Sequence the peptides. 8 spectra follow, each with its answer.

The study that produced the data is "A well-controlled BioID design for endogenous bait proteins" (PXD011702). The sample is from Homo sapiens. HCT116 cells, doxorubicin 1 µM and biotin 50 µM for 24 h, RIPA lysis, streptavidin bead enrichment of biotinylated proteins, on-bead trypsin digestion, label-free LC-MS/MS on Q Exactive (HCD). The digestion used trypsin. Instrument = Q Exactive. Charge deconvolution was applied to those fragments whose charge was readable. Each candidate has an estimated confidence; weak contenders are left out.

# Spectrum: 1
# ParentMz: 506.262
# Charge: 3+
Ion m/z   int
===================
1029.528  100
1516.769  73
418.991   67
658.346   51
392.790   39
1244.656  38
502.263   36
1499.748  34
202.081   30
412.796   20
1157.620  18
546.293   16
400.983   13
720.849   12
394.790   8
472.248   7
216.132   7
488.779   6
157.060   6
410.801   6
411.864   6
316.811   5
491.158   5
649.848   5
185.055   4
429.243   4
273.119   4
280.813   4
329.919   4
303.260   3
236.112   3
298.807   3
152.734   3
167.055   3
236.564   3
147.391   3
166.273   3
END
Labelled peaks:
502.263,y5
1029.528,y10
1157.620,y11
1244.656,y12
658.346,y13(2+)
202.081,b2
273.119,b3
216.132,y2-H2O
185.055,b2-NH3
236.112,b5-NH3(2+)
1516.769,p
Best match: SNASKPNTSKPNGSK [high]
Cleavages seen: 5 of 14
Source protein: Zinc finger protein 280D (ZNF280D, Q6N043)
Measured neutral mass: 1515.764 Da
Order not fixed by the main ion series: S1-N2, P6-K10, P11-K15

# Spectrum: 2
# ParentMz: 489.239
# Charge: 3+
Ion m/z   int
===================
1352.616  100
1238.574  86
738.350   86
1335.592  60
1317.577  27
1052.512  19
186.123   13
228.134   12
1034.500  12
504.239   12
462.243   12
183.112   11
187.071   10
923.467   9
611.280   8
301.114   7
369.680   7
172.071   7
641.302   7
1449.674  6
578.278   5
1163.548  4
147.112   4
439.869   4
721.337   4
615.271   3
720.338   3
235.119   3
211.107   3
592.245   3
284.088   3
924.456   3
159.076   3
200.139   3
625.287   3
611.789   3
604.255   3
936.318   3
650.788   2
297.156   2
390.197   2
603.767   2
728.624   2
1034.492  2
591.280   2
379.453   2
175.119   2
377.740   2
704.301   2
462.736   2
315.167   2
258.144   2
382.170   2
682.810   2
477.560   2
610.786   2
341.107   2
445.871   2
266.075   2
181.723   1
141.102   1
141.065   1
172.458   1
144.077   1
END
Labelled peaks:
147.112,y1
390.197,y3
504.239,y4
641.302,y5
738.350,y6
369.680,y6(2+)
923.467,y8
462.243,y8(2+)
1052.512,y9
591.280,y10(2+)
1238.574,y11
1352.616,y12
228.134,b2
258.144,y2-H2O
720.338,y6-H2O
1034.500,y9-H2O
1163.548,y10-H2O
610.786,y11-H2O(2+)
611.280,y11-NH3(2+)
1335.592,y12-NH3
211.107,b2-NH3
200.139,a2
144.077,internal NG-CO
159.076,internal GE-CO
172.071,internal NG
186.123,internal GK
187.071,internal GE
235.119,internal PH
297.156,internal EGK-H2O
301.114,internal NGE
315.167,internal EGK
592.245,internal PHNNE
Best match: INGEEGKPHNNEK [very high]
Cleavages seen: 10 of 12
Source protein: Probable JmjC domain-containing histone demethylation protein 2C (JMJD1C, Q15652)
Measured neutral mass: 1464.695 Da
Order not fixed by the main ion series: G6-K7, N11-E12

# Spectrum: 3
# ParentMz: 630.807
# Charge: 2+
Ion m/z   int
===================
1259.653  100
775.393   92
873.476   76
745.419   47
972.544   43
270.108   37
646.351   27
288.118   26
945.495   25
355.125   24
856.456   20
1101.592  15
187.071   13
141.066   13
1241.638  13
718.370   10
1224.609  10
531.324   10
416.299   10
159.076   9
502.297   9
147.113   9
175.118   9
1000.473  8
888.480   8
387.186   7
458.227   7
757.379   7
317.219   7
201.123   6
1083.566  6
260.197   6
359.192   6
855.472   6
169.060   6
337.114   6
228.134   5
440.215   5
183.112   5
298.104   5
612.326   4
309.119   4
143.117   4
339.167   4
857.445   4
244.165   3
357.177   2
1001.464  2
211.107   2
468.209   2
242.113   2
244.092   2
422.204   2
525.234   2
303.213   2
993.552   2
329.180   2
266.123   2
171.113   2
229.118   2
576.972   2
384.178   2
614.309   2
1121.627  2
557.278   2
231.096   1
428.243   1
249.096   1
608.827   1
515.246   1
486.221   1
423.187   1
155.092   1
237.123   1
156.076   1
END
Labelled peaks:
147.113,y1
260.197,y2
317.219,y3
502.297,y5
718.370,y7
775.393,y8
888.480,y9
945.495,y10
187.071,b2
486.221,b5
614.309,y6-NH3
757.379,y8-H2O
557.278,y12-H2O(2+)
169.060,b2-H2O
298.104,b3-H2O
355.125,b4-H2O
468.209,b5-H2O
525.234,b6-H2O
159.076,a2
288.118,a3
458.227,a5
228.134,internal GLG
244.092,internal GEG
357.177,internal GEGL
387.186,internal LGSE
Best match: EGEGLGSEGQGIK [very high]
Cleavages seen: 9 of 12
Source protein: SURP and G-patch domain-containing protein 1 (SUGP1, Q8IWZ8)
Measured neutral mass: 1259.599 Da
Order not fixed by the main ion series: E1-G2, S7-E8, G9-Q10

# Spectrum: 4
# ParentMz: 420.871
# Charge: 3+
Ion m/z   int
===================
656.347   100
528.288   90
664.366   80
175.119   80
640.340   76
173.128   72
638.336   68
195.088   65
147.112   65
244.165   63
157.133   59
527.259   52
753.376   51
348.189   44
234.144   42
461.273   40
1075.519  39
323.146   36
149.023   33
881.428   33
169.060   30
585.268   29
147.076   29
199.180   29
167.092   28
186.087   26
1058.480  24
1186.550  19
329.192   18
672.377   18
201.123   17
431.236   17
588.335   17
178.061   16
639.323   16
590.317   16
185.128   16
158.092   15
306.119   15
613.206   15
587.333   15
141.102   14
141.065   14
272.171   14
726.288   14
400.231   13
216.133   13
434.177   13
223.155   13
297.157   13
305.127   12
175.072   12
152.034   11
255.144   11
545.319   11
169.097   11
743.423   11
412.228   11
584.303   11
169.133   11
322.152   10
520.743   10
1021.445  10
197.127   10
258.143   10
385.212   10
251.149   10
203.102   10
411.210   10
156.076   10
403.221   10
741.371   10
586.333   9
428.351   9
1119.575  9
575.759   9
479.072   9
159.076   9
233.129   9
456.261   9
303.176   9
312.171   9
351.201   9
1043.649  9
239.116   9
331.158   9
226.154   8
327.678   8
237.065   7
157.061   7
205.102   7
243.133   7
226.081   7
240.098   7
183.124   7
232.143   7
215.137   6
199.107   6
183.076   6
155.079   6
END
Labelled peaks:
147.112,y1
234.144,y2
348.189,y3
461.273,y4
590.317,y5
753.376,y6
881.428,y7
1075.519,y9
186.087,b2
216.133,y2-H2O
331.158,y3-NH3
1058.480,y9-NH3
1186.550,y10-NH3
169.060,b2-NH3
226.081,b3-NH3
158.092,a2
323.146,internal QGH
Best match: GQGHQYELNSK [very high]
Cleavages seen: 8 of 10
Source protein: E3 SUMO-protein ligase CBX4 (CBX4, O00257)
Measured neutral mass: 1259.591 Da
Order not fixed by the main ion series: G1-Q2, G3-H4

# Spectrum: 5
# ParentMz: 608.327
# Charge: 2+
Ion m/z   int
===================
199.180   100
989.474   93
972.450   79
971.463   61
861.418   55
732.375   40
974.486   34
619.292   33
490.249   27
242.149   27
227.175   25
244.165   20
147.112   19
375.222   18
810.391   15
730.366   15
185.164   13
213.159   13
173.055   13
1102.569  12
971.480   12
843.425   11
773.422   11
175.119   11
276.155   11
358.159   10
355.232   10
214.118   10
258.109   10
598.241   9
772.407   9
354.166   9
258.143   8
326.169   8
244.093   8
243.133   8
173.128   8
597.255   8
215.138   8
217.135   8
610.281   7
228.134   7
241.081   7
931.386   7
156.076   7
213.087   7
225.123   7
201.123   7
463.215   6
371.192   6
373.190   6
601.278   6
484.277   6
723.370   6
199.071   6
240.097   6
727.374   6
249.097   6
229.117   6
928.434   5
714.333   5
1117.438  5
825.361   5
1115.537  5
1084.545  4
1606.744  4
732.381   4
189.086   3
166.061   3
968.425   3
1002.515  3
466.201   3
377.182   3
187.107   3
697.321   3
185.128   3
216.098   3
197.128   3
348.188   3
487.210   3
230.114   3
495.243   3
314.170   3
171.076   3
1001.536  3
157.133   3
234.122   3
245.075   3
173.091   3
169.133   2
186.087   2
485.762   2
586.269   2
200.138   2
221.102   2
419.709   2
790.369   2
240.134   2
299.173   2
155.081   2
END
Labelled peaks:
147.112,y1
276.155,y2
375.222,y3
490.249,y4
619.292,y5
732.375,y6
861.418,y7
989.474,y8
495.243,y8(2+)
1102.569,y9
227.175,b2
355.232,b3
484.277,b4
258.143,y2-H2O
601.278,y5-H2O
971.463,y8-H2O
972.450,y8-NH3
1084.545,y9-H2O
199.180,a2
201.123,internal VE-CO
215.138,internal EL-CO
225.123,internal EL-H2O
229.117,internal VE
230.114,internal QE-CO
240.097,internal QE-H2O
242.149,internal IQ
243.133,internal EL
245.075,internal ED
258.109,internal QE
358.159,internal LED
371.192,internal IQE
Best match: LIQELEDVEK [very high]
Cleavages seen: 9 of 9
Source protein: Beclin-1 (BECN1, Q14457)
Measured neutral mass: 1214.639 Da
Order not fixed by the main ion series: none

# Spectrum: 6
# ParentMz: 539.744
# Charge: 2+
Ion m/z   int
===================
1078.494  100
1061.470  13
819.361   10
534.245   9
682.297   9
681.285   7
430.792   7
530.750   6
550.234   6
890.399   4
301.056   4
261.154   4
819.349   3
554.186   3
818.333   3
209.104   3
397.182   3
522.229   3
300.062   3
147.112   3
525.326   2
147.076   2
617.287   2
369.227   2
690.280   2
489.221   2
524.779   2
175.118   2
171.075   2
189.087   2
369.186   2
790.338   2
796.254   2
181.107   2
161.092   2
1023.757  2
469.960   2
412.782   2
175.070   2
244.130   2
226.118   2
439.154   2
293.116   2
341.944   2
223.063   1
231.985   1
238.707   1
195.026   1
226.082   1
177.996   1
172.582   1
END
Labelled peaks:
147.112,y1
261.154,y2
682.297,y5
819.361,y6
890.399,y7
489.221,y8(2+)
189.087,b2
397.182,b4
818.333,b7
244.130,y2-NH3
171.075,b2-H2O
161.092,a2
369.186,a4
790.338,a7
Best match: TSAHYEENK [very high]
Cleavages seen: 6 of 8
Measured neutral mass: 1077.473 Da
Order not fixed by the main ion series: Y5-E7

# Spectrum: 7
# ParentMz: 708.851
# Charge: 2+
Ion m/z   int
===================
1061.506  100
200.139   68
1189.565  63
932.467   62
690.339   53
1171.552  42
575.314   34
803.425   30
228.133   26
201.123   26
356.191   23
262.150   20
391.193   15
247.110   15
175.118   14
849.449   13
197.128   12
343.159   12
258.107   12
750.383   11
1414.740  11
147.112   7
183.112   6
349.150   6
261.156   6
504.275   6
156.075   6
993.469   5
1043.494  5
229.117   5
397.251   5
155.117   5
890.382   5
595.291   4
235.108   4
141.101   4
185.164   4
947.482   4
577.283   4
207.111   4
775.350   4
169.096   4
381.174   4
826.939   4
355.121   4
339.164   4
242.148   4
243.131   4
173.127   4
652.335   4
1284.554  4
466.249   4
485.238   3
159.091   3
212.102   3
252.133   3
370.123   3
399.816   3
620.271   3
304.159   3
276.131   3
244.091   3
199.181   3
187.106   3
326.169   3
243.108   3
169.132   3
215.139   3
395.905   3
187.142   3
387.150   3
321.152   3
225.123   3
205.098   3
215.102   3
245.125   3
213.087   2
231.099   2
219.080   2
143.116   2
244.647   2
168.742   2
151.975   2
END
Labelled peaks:
175.118,y1
262.150,y2
391.193,y3
504.275,y4
575.314,y5
690.339,y6
803.425,y7
932.467,y8
1061.506,y9
1189.565,y10
595.291,y10(2+)
228.133,b2
356.191,b3
485.238,b4
245.125,y2-NH3
1043.494,y9-H2O
1171.552,y10-H2O
339.164,b3-NH3
200.139,a2
201.123,internal ID-CO
215.139,internal EI-CO
225.123,internal EI-H2O
229.117,internal ID
242.148,internal LQ
243.131,internal EI
258.107,internal QE
387.150,internal QEE
Best match: NLQEEIDALESR [very high]
Cleavages seen: 10 of 11
Source protein: Prefoldin subunit 4 (PFDN4, Q9NQP4)
Measured neutral mass: 1415.687 Da
Order not fixed by the main ion series: N1-L2

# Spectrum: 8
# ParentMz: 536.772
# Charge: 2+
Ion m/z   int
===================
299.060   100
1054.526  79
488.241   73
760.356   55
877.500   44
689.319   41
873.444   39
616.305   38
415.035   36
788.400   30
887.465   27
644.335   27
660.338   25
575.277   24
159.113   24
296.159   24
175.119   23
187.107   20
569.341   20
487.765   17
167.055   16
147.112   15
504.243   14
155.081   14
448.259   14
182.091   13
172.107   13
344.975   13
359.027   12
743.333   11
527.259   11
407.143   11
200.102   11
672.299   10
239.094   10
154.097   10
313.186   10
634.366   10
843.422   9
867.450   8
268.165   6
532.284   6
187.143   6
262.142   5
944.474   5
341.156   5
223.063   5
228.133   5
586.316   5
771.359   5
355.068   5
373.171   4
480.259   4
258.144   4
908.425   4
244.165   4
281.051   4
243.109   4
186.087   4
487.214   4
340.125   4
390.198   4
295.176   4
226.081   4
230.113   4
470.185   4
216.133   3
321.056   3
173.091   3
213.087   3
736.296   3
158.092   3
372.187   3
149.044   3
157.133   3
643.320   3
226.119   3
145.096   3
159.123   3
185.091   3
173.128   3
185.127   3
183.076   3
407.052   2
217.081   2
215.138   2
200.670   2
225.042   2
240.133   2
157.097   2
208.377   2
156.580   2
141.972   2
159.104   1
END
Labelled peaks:
147.112,y1
262.142,y2
390.198,y3
504.243,y4
575.277,y5
689.319,y6
760.356,y7
873.444,y8
944.474,y9
200.102,b2
313.186,b3
372.187,y3-H2O
373.171,y3-NH3
487.214,y4-NH3
672.299,y6-NH3
743.333,y7-NH3
182.091,b2-H2O
183.076,b2-NH3
295.176,b3-H2O
296.159,b3-NH3
480.259,b5-H2O
908.425,b9-H2O
172.107,a2
Best match: QALANANQDK [very high]
Cleavages seen: 9 of 9
Source protein: Bridge-like lipid transfer protein family member 3A (BLTP3A, Q6BDS2)
Measured neutral mass: 1071.529 Da
Order not fixed by the main ion series: none